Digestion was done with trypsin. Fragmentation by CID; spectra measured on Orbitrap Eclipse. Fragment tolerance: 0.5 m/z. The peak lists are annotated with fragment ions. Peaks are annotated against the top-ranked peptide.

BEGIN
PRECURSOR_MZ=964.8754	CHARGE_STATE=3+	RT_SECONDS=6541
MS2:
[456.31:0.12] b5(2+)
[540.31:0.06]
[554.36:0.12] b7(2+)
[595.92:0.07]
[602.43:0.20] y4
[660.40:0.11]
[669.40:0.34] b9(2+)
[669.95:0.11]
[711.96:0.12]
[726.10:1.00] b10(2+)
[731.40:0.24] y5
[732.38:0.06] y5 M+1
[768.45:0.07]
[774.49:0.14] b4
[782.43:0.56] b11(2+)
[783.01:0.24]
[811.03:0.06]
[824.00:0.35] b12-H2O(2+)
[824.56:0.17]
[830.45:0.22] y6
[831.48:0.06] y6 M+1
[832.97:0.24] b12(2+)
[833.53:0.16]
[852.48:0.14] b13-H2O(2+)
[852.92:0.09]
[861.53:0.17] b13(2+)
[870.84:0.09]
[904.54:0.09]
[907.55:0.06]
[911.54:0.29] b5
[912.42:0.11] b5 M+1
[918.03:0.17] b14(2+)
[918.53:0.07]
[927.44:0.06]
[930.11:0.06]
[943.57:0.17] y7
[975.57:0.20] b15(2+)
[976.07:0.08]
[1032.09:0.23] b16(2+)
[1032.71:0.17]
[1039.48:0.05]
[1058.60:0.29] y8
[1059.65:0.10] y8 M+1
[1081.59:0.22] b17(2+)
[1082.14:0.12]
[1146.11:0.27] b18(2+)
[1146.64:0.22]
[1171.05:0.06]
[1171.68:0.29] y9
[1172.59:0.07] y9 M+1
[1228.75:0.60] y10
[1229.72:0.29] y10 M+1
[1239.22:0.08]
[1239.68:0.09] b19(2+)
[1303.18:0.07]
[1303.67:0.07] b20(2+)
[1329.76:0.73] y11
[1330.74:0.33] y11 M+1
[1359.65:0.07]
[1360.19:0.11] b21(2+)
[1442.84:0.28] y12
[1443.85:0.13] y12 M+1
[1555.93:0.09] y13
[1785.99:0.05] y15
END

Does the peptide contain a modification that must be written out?
Yes, this peptide has a TMTpro tag on the N-terminus.

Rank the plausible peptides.
[TMTpro]-LQVEHPVTELITGLDLVEWQLR, almost certain

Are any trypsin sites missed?
Count: 0.

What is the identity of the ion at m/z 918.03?
The signal at m/z 918.03 corresponds to b14(2+), namely the first 14 residues (LQVEHPVTELITGL), charge 2+.